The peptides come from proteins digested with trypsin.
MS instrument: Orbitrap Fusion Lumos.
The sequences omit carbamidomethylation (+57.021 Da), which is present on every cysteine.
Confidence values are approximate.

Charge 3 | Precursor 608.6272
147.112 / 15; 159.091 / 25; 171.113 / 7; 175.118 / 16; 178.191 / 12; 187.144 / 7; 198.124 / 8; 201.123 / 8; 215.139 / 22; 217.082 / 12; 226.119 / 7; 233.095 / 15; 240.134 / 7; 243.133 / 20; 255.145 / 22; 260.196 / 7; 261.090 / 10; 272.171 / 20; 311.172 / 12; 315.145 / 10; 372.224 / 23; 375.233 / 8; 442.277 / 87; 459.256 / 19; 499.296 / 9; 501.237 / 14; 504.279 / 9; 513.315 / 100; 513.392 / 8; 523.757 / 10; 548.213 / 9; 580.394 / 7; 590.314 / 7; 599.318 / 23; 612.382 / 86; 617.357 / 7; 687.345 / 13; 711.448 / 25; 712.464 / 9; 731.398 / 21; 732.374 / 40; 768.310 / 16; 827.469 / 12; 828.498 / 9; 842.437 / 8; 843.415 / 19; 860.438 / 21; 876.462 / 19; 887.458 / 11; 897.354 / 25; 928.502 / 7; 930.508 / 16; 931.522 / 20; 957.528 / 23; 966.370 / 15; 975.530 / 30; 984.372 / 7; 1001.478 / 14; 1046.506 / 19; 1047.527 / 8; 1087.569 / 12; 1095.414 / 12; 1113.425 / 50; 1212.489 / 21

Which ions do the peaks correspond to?
175.118 = y1 +R | 272.171 = y2 +P | 442.277 = y4 +GI | 513.315 = y5 +A | 612.382 = y6 +V | 711.448 = y7 +V | 768.310 = b7 | 897.354 = b8 +E | 984.372 = b9 +S | 1113.425 = b10 +E | 1212.489 = b11 +V | 255.145 = y2-NH3 | 966.370 = b9-H2O | 1095.414 = b10-H2O | 548.213 = b10-H2O++ | 171.113 = int(GI) | 215.139 = int(IE-CO) | 217.082 = int(ES) | 243.133 = int(IE)

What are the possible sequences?
GQDHCGIESEVVAGIPR
Assignment confidence: 99%

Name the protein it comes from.
Cathepsin B (CTSB, P07858), residues 315 to 331.

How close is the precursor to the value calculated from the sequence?
m/z (calc) = 608.6283; error = -1.9 ppm.